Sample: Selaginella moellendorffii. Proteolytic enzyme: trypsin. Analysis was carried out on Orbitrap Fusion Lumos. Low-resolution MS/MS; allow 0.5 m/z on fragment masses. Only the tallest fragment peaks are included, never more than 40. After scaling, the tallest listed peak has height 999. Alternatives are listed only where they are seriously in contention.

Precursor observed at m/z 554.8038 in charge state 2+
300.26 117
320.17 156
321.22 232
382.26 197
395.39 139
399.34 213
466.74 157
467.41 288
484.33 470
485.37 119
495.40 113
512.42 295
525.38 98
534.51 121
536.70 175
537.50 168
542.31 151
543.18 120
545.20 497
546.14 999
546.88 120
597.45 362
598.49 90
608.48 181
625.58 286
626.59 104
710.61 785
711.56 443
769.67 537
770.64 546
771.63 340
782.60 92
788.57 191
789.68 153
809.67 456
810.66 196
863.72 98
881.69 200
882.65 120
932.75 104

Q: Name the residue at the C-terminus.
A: Lysine, written K.

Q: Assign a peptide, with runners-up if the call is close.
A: GGNAVLLYSSK - 99%

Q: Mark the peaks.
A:
546.14: p-H2O++
710.61: y(6)
770.64: b(8)-H2O
484.33: y(4)
809.67: y(7)
711.56: y(6) isotope
597.45: y(5)
771.63: b(8)-H2O isotope
512.42: b(6)
625.58: b(7)
321.22: y(3)
399.34: b(5)
382.26: b(5)-NH3
810.66: y(7) isotope
788.57: b(8)
608.48: b(7)-NH3
485.37: y(4) isotope
300.26: b(4)
495.40: b(6)-NH3
626.59: b(7) isotope
598.49: y(5) isotope

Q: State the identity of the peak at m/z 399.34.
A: Assignment for m/z 399.34: b(5), i.e. the first 5 residues (GGNAV), charge 1+.

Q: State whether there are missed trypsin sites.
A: It has none.

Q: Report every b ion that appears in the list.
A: b4, b5, b6, b7 and b8.

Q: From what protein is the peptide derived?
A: Serine aminopeptidase S33 domain-containing protein (SELMODRAFT_447411, D8SZ83), residues 119 to 129 (not unique: other genes encoding it, 1).